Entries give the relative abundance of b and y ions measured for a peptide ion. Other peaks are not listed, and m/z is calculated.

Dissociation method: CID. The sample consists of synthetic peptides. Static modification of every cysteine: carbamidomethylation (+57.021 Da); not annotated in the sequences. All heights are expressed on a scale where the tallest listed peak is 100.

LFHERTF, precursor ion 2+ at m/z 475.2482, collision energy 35
<peaks>
* 261.1598:3 <b2>
* 267.1339:1 <y2>
* 342.1848:1 <b5^2>
* 345.1719:100 <y5^2>
* 392.7086:7 <b6^2>
* 398.2187:8 <b3>
* 418.7061:18 <y6^2>
* 423.2350:5 <y3>
* 527.2612:2 <b4>
* 552.2776:18 <y4>
* 689.3365:23 <y5>
</peaks>

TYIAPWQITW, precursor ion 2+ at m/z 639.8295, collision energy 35
<peaks>
* 205.0972:15 <y1>
* 265.1183:20 <b2>
* 306.1448:30 <y2>
* 378.2024:35 <b3>
* 419.2289:17 <y3>
* 449.2395:99 <b4>
* 546.2922:12 <b5>
* 547.2875:20 <y4>
* 732.3715:18 <b6>
* 733.3668:7 <y5>
* 830.4196:100 <y6>
* 860.4301:25 <b7>
* 901.4567:22 <y7>
* 973.5142:35 <b8>
* 1014.5407:3 <y8>
* 1074.5619:29 <b9>
</peaks>

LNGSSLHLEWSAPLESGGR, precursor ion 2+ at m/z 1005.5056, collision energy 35
<peaks>
* 376.1939:13 <y4>
* 505.2365:4 <y5>
* 572.3038:39 <b6>
* 618.3206:4 <y6>
* 696.8489:7 <b13^2>
* 709.3628:26 <b7>
* 715.3734:83 <y7>
* 719.8573:19 <y13^2>
* 753.3910:2 <b14^2>
* 776.3994:6 <y14^2>
* 786.4105:50 <y8>
* 819.9153:6 <y15^2>
* 822.4468:39 <b8>
* 863.4314:7 <y16^2>
* 873.4424:78 <y9>
* 889.9390:4 <b17^2>
* 891.9421:33 <y17^2>
* 918.4498:4 <b18^2>
* 948.9636:19 <y18^2>
* 951.4894:80 <b9>
* 1059.5217:100 <y10>
* 1137.5687:41 <b10>
* 1188.5643:94 <y11>
* 1224.6007:24 <b11>
* 1295.6378:33 <b12>
* 1301.6484:69 <y12>
* 1392.6907:2 <b13>
* 1438.7074:48 <y13>
* 1505.7747:4 <b14>
* 1551.7914:6 <y14>
* 1634.8173:11 <b15>
* 1638.8235:4 <y15>
* 1721.8494:7 <b16>
* 1835.8922:4 <b18>
</peaks>

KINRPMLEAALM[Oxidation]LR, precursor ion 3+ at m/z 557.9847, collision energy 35
<peaks>
* 175.1190:2 <y1>
* 242.1863:2 <b2>
* 274.6649:2 <y4^2>
* 288.2030:5 <y2>
* 310.1834:1 <y5^2>
* 345.7020:2 <y6^2>
* 356.2292:5 <b3>
* 370.7154:4 <b6^2>
* 410.2233:2 <y7^2>
* 427.2575:7 <b7^2>
* 435.2384:13 <y3>
* 491.7787:22 <b8^2>
* 512.3303:5 <b4>
* 527.2973:22 <b9^2>
* 532.2856:11 <y9^2>
* 548.3225:65 <y4>
* 580.8120:4 <y10^2>
* 609.3831:2 <b5>
* 619.3596:24 <y5>
* 658.8625:3 <y11^2>
* 690.3967:20 <y6>
* 692.8756:5 <b12^2>
* 715.8840:66 <y12^2>
* 740.4236:21 <b6>
* 749.4177:3 <b13^2>
* 772.4260:100 <y13^2>
* 819.4393:9 <y7>
* 853.5076:2 <b7>
* 932.5234:2 <y8>
* 982.5502:3 <b8>
* 1124.6245:1 <b10>
</peaks>

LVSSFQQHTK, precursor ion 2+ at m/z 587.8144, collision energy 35
<peaks>
* 213.1598:14 <b2>
* 248.1605:7 <y2>
* 300.1918:5 <b3>
* 385.2194:7 <y3>
* 387.2238:2 <b4>
* 394.7061:3 <y6^2>
* 438.2221:7 <y7^2>
* 464.2378:5 <b8^2>
* 481.7382:100 <y8^2>
* 513.2780:10 <y4>
* 514.7616:5 <b9^2>
* 531.2723:27 <y9^2>
* 534.2922:5 <b5>
* 641.3365:15 <y5>
* 788.4050:29 <y6>
* 790.4094:3 <b7>
* 875.4370:20 <y7>
* 927.4683:14 <b8>
* 962.4690:71 <y8>
* 1028.5160:8 <b9>
</peaks>

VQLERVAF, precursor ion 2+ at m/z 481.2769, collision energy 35
<peaks>
* 166.0863:18 <y1>
* 228.1343:42 <b2>
* 237.1234:8 <y2>
* 311.1714:3 <y5^2>
* 313.6847:1 <b5^2>
* 336.1918:2 <y3>
* 341.2183:11 <b3>
* 363.2189:6 <b6^2>
* 367.7134:2 <y6^2>
* 398.7374:56 <b7^2>
* 431.7427:22 <y7^2>
* 470.2609:3 <b4>
* 492.2929:5 <y4>
* 621.3355:22 <y5>
* 626.3621:5 <b5>
* 725.4304:13 <b6>
* 734.4196:100 <y6>
* 796.4676:31 <b7>
* 862.4781:2 <y7>
</peaks>

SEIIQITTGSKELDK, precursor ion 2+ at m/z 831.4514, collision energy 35
<peaks>
* 262.1397:3 <y2>
* 330.1660:24 <b3>
* 375.2238:5 <y3>
* 439.2349:2 <y8^2>
* 443.2500:12 <b4>
* 489.7588:1 <y9^2>
* 504.2664:8 <y4>
* 546.3008:2 <y10^2>
* 571.3086:12 <b5>
* 579.8219:3 <b11^2>
* 610.3301:10 <y11^2>
* 632.3614:6 <y5>
* 644.3432:2 <b12^2>
* 666.8721:28 <y12^2>
* 684.3926:18 <b6>
* 719.3934:10 <y6>
* 723.4141:39 <y13^2>
* 758.3987:6 <b14^2>
* 776.4149:32 <y7>
* 785.4404:7 <b7>
* 787.9354:5 <y14^2>
* 877.4625:29 <y8>
* 886.4880:2 <b8>
* 943.5095:4 <b9>
* 978.5102:100 <y9>
* 1030.5415:4 <b10>
* 1091.5942:60 <y10>
* 1158.6365:2 <b11>
* 1219.6528:39 <y11>
* 1287.6791:10 <b12>
* 1332.7369:12 <y12>
* 1400.7632:11 <b13>
* 1445.8210:2 <y13>
* 1515.7900:20 <b14>
</peaks>

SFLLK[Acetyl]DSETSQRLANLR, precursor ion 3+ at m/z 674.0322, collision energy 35
<peaks>
* 235.1077:14 <b2>
* 348.1918:21 <b3>
* 371.7378:1 <y6^2>
* 402.2459:1 <y3>
* 435.7670:1 <y7^2>
* 461.2758:7 <b4>
* 473.2831:2 <y4>
* 479.2831:6 <y8^2>
* 529.8069:14 <y9^2>
* 586.3671:2 <y5>
* 594.3282:6 <y10^2>
* 631.3813:13 <b5>
* 637.8442:17 <y11^2>
* 695.3577:73 <y12^2>
* 717.8648:3 <b12^2>
* 746.4083:5 <b6>
* 774.4069:2 <b13^2>
* 780.4105:100 <y13^2>
* 833.4404:2 <b7>
* 836.9525:97 <y14^2>
* 893.4945:88 <y15^2>
* 923.4889:1 <b16^2>
* 962.4829:2 <b8>
* 1063.5306:2 <b9>
</peaks>